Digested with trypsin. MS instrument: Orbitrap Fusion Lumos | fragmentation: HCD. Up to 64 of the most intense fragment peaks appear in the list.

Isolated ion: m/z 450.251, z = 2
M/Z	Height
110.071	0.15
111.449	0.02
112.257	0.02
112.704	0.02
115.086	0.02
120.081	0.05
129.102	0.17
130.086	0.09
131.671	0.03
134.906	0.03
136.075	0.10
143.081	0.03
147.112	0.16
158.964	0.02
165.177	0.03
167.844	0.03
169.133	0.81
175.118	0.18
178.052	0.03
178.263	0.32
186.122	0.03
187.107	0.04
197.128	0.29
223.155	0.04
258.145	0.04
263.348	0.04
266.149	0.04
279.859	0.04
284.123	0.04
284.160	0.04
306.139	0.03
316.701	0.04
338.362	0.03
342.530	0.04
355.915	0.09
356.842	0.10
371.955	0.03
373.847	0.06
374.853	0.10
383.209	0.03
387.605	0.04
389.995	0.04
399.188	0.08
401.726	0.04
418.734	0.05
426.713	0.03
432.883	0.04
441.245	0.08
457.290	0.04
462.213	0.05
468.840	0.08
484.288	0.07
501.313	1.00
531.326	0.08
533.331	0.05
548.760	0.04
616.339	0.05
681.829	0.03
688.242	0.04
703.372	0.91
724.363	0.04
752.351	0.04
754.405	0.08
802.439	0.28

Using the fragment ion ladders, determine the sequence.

For precursor m/z 450.251 and charge 2+: neutral mass 898.487 Da.

Beginning at water plus a proton (19.018), read the y ions from the C-terminus:
y1 175.118: +156.100 = R
y(n) 501.313: +326.195 = unidentified residues
y(n) 616.339: +115.026 = D
y(n) 703.372: +87.033 = S
y(n) 802.439: +99.067 = V
Going from the last y ion to the whole peptide (MH+): 97.06 = P

b ladder, read from the N-terminal end, beginning with a proton (1.007):
b2 197.128: +196.121 = a gap that could be P + V
b3 284.160: +87.032 = S
b4 399.188: +115.028 = D

Combined: PVSD{326.195}R. These steps give only the mass of each gap.

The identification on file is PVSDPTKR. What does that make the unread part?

PTK accounts for the 326.195 gap (calc. 326.195).
The peptide's calculated mass is 898.487 Da.

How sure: near certain
Fragment ions: 169.13 = a2, 175.12 = y1, 187.11 = int VS, 197.13 = b2, 266.15 = b3-18, 284.16 = b3, 399.19 = b4, 401.73 = y7(2+), 441.25 = precursor-18(2+), 484.29 = y4-17, 501.31 = y4, 616.34 = y5, 703.37 = y6, 802.44 = y7